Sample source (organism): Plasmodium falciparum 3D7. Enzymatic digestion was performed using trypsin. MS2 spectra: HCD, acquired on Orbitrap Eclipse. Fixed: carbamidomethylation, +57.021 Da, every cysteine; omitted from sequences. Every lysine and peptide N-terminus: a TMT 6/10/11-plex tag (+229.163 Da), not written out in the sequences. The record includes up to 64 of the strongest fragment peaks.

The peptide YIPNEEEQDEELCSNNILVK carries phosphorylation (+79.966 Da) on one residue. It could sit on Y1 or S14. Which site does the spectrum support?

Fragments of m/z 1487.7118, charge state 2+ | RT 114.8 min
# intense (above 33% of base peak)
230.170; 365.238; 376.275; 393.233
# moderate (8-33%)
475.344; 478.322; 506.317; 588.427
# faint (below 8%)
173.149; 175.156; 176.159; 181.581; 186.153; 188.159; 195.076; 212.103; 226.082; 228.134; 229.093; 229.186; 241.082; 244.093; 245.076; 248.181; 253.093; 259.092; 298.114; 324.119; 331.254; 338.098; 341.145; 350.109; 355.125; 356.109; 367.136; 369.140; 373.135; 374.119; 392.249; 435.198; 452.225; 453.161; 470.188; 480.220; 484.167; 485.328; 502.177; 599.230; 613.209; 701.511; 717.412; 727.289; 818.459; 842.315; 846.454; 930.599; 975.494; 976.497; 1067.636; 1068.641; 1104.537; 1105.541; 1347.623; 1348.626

Result: site S14, YIPNEEEQDEELCS(+79.97)NNILVK. Agreement with b1 at 393.233, b2 at 506.317 and b4 at 717.412 is found for S14 but not for Y1.

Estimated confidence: very strong
Labelled peaks: y1 (376.275); y2 (475.344); y3 (588.427); y4 (701.511); b1 (393.233); b2 (506.317); b4 (717.412); b5 (846.454); b6 (975.494); b7 (1104.537); b9 (1347.623); a1 (365.238); a2 (478.322); a5 (818.459); internal PN (212.103); internal NE-H2O (226.082); internal NI (228.134); internal NN (229.093); internal EE-H2O (241.082); internal NE (244.093); internal DE (245.076); internal EE (259.092); internal PNE (341.145); internal NEE-H2O (355.125); internal DEE-H2O (356.109); internal NEE (373.135); internal DEE (374.119); internal PNEE (470.188); internal NEEE (502.177); internal PNEEE (599.230); internal PNEEEQ (727.289); intact tag (230.170); b6 M+1 (976.497); b9 M+1 (1348.626)